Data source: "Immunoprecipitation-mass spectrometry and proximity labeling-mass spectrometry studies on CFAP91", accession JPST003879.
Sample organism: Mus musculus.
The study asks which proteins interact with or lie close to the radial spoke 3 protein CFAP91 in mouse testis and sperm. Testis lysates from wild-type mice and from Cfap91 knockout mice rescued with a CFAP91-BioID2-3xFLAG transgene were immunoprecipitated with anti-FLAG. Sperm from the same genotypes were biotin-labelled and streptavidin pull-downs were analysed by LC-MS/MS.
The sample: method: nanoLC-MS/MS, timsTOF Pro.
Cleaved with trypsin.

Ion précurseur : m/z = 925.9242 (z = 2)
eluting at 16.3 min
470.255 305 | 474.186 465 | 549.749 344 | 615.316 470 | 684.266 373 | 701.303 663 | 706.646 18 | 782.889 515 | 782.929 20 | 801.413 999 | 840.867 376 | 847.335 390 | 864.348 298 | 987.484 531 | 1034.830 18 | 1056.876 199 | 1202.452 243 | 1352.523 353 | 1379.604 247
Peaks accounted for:
615.316 y5
801.413 y7 +SV
987.484 y8 +W
1379.604 y11 +DNY
840.867 y13^2+ +WD
701.303 b6
864.348 b7 +Y
684.266 b6-NH3
847.335 b7-NH3
Candidates, best first:
1. LGWDDNYWSVDPLDR (highly likely)
Formula: C84H115N21O27; Matched intensity: 64%; Bond coverage: 6 of 14; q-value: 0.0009; Cleavage: one end was not made by the enzyme; Stretches of unproven order: L1-G2, W3-D4, D5-N6, S9-V10, D11-R15